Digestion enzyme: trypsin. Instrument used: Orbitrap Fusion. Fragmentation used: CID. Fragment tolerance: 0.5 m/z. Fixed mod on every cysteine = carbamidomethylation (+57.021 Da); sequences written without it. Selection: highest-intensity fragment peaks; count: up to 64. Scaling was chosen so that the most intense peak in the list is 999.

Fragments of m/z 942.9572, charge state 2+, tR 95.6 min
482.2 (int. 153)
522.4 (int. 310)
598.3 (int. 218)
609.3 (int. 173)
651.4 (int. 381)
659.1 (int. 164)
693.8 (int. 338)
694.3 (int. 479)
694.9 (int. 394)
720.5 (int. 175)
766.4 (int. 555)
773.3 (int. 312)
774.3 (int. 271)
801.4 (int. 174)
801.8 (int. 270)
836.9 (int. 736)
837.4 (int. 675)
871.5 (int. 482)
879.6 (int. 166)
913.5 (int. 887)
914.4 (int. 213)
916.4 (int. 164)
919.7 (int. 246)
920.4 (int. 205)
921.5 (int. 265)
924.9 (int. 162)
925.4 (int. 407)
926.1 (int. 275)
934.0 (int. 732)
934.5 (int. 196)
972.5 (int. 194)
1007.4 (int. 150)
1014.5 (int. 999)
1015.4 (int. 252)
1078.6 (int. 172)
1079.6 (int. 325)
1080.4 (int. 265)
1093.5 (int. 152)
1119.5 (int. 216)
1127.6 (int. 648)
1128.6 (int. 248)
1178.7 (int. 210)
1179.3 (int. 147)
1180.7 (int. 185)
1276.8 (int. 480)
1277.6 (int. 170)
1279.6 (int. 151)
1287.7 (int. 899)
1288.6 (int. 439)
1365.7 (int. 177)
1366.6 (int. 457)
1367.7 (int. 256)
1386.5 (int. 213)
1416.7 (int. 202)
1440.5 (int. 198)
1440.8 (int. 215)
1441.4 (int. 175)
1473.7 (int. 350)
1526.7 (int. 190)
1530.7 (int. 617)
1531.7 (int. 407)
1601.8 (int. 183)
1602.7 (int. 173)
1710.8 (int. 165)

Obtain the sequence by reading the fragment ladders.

The 2+ precursor ion, m/z 942.9572, has neutral mass 1883.900 Da.

y ladder (C-terminus first), start = water + proton (19.018):
y? 522.4: +503.4 = an unassigned stretch
y? 651.4: +129.0 = E
y? 766.4: +115.0 = D
y? 913.5: +147.1 = F
y? 1014.5: +101.0 = T
y? 1127.6: +113.1 = L/I
y? 1287.7: +160.1 = C(+57.02)
y? 1416.7: +129.0 = E
y? 1473.7: +57.0 = G
y? 1530.7: +57.0 = G
y? 1601.8: +71.1 = A
Taking the last y ion from MH+ leaves 283.1 = a gap (could be P + W, in either order)

b ladder from the N-terminus, baseline proton = 1.007:
b? 598.3: +597.3 = an unassigned stretch
b? 871.5: +273.2 = a gap (could be C(+57.02) + L/I, or S + W, in either order)
b? 972.5: +101.0 = T
b? 1119.5: +147.0 = F
b? 1526.7: +407.2 = an unassigned stretch
b? 1710.8: +184.1 = a gap (could be A + L/I, or P + S, in either order)
Beyond the last b ion, up to the whole peptide (MH+, less water): 156.1 = R

Between the cleavages of b 1526.7 and y 522.4, by the precursor mass: 163.2 = Y

So far the sequence reads <gap 283.1>AGGECLTFDEY<gap 184.1>R, with masses in place of the unread parts. L is written for L/I.

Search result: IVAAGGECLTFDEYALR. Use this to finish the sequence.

Gap 283.1 -> IVA (283.190)
Gap 184.1 -> AL (184.121)
Calculated mass 1883.909 Da; observed 1883.900 Da.

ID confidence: secure
Annotation: y8 1014.5, y10 1287.7, y7 913.5, y15++ 836.9, parent-H2O++ 934.0, y9 1127.6, y13 1530.7, y6 766.4, b9 871.5, y10 13C 1288.6, y13 13C 1531.7, y5 651.4, y12 1473.7, y4 522.4, y8 13C 1015.4, y9 13C 1128.6, b7 598.3, b11 1119.5, y7 13C 914.4, y11 1416.7, b10 972.5, b14 1526.7, y14 1601.8, y14++ 801.4, y14 13C 1602.7, b16 1710.8